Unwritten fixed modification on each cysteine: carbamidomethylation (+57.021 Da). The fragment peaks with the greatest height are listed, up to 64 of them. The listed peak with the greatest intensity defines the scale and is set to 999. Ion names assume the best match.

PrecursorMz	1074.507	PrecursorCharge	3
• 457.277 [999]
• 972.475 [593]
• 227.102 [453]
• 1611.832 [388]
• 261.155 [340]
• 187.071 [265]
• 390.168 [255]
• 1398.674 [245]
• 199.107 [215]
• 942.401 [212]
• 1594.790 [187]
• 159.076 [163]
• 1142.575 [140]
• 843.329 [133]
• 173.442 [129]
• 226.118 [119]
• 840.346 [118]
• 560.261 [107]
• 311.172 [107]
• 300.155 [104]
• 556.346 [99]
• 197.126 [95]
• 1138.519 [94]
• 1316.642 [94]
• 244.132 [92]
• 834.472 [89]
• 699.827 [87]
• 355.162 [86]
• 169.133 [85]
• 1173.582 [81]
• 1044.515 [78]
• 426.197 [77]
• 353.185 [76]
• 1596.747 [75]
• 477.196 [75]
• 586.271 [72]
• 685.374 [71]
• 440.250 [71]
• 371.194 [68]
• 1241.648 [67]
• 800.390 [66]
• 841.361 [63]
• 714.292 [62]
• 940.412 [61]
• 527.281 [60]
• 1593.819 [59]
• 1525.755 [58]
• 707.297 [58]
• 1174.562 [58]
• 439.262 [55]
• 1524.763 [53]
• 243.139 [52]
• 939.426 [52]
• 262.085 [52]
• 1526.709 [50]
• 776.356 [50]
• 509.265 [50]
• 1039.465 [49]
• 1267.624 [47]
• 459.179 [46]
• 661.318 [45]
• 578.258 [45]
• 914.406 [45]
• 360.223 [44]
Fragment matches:
- y2, 261.155
- y3, 360.223
- y4, 457.277
- y5, 556.346
- y9, 1044.515
- y12, 1398.674
- y12++, 699.827
- y14, 1594.790
- b2, 187.071
- b3, 300.155
- b7, 776.356
- y2-NH3, 244.132
- y4-NH3, 440.250
- a2, 159.076
- internal-PVN, 311.172
- internal-PQE, 355.162
- internal-PEY, 390.168
- internal-PQEA, 426.197
- internal-PEYS, 477.196
- internal-PQEACQ, 714.292
Ranking: {"DALPEYSTFDVNM[+15.9949]KPVPQEACQEVPVNK": "90%"}
Modifications: oxidation on M13
Chemical formula: C140H217N35O48S2
Calculated monoisotopic mass: 3220.5057 Da
Share of listed intensity explained: 43%
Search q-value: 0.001
Protein's organism: Mus musculus
Stretches of unproven order: D1-A2, P4-S7, T8-K14, P15-V16, P17-E19, A20-E23, N27-K28

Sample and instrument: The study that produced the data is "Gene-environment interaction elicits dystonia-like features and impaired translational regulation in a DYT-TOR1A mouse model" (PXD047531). Source organism: Mus musculus. Conditions of this sample: material: cerebral cortex; treatment: naive (no nerve injury); fraction: 5. The protease used was trypsin. Mass spectrometer Orbitrap Fusion, fragmentation HCD.